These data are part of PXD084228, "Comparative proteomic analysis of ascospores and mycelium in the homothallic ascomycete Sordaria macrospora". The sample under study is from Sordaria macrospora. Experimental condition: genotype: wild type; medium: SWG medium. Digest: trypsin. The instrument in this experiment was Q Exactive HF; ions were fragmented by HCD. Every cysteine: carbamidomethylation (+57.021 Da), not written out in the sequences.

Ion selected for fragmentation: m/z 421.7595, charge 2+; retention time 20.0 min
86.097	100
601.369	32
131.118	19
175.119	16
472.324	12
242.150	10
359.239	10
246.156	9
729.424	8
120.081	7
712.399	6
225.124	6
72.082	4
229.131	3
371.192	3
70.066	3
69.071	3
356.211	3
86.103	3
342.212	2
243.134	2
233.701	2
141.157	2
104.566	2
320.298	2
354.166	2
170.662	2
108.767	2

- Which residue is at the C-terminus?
  Arginine [R].

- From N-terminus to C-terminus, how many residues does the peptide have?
  It has 7 residues.

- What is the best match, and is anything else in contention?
  * IQEIIAR | 99%

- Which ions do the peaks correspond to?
  imm. L/I: 86.097
y1: 175.119
b2-NH3: 225.124
y2-NH3: 229.131
b2: 242.150
internal EI: 243.134
y2: 246.156
y3-NH3: 342.212
b3-NH3: 354.166
y6-H2O^2+: 356.211
y3: 359.239
b3: 371.192
y4: 472.324
y5: 601.369
y6-NH3: 712.399
y6: 729.424

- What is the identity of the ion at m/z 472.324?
  It is y4 at m/z 472.324: the last 4 residues (IIAR), charge 1+.